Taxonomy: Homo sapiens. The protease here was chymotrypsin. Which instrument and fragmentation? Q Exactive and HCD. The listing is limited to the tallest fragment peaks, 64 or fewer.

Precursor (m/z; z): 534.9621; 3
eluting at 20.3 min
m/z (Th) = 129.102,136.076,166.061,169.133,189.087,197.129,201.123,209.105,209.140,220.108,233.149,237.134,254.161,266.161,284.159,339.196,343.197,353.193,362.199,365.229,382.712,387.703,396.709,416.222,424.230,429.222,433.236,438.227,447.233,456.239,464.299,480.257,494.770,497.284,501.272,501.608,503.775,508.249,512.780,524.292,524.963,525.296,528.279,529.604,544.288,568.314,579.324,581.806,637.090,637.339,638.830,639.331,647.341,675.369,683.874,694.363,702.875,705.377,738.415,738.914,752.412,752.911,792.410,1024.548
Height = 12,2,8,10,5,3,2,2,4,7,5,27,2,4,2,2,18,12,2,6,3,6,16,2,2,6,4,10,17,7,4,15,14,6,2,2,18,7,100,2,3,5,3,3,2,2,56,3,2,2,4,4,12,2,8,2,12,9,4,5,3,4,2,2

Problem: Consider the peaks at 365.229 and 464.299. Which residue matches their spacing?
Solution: The match is valine (V): gap 99.070, residue mass 99.068.

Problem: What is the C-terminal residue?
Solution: Leucine or isoleucine (L/I).

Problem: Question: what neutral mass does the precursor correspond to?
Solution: It comes to 1601.864 Da, via (m/z − 1.00728) × 3.

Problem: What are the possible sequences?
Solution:
* VHKVDPRKDAHSTL (prob. 99%)

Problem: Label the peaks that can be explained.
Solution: 512.780 -> y9^2+ | 579.324 -> b5 | 237.134 -> b2 | 503.775 -> y9-H2O^2+ | 343.197 -> int(KVD) | 480.257 -> int(HKVD) | 705.377 -> int(PRKDAH) | 683.874 -> y12^2+ | 365.229 -> b3 | 497.284 -> int(DPRK) | 189.087 -> int(ST) | 233.149 -> y2 | 464.299 -> b4 | 752.911 -> y13^2+ isotope | 266.161 -> int(HK) | 209.140 -> a2 | 752.412 -> y13^2+ | 528.279 -> y5 | 254.161 -> int(PR) | 1024.548 -> y9 | 209.105 -> int(AH)

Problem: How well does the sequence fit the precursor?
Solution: Taking 534.9619 as the calculated m/z, the error equals +0.4 ppm.